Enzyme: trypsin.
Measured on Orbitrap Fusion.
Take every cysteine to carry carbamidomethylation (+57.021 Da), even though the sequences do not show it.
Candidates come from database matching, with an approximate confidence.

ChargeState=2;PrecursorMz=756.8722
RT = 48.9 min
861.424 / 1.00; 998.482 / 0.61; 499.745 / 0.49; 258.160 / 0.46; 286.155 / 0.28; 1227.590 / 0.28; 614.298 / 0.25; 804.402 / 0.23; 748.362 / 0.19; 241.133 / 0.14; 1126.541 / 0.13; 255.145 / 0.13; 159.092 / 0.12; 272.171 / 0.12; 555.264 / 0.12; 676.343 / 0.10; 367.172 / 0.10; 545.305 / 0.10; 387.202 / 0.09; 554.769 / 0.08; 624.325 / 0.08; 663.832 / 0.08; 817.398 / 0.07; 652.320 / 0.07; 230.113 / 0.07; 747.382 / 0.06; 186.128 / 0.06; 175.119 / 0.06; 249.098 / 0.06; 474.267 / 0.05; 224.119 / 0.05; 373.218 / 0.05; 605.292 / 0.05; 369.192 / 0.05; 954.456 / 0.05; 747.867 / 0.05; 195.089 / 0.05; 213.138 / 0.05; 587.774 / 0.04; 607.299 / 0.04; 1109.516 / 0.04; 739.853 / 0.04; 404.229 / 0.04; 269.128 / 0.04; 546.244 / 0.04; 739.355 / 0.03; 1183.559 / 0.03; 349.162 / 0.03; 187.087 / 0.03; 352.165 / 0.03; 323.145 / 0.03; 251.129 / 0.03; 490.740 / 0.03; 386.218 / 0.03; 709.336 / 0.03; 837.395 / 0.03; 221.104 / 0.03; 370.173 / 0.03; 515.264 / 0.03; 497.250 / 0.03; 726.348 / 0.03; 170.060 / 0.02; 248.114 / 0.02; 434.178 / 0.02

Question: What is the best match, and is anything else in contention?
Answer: WVTQHGGAMATTPR, probability 0.99

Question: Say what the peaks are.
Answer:
  159.09 immonium W
  175.12 y1
  195.09 int(HG)
  230.11 int(TQ)
  255.15 y2-NH3
  258.16 a2
  272.17 y2
  286.16 b2
  323.15 int(QHG)
  349.16 int(TQH-H2O)
  367.17 int(TQH)
  369.19 b3-H2O
  373.22 y3
  387.20 b3
  474.27 y4
  490.74 y10-H2O²⁺
  497.25 b4-H2O
  499.75 y10²⁺
  515.26 b4
  545.31 y5
  554.77 y11-H2O²⁺
  555.26 y11-NH3²⁺
  605.29 y12-H2O²⁺
  614.30 y12²⁺
  624.33 a5
  652.32 b5
  663.83 y13²⁺
  676.34 y6
  709.34 b6
  747.38 y7
  747.87 parent-H2O²⁺
  748.36 parent-NH3²⁺
  804.40 y8
  837.40 b8
  861.42 y9
  998.48 y10
  1109.52 y11-NH3
  1126.54 y11
  1227.59 y12

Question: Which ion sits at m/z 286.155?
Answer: The ion observed at m/z 286.155 is b2. It represents the first 2 residues (WV), charge 1+.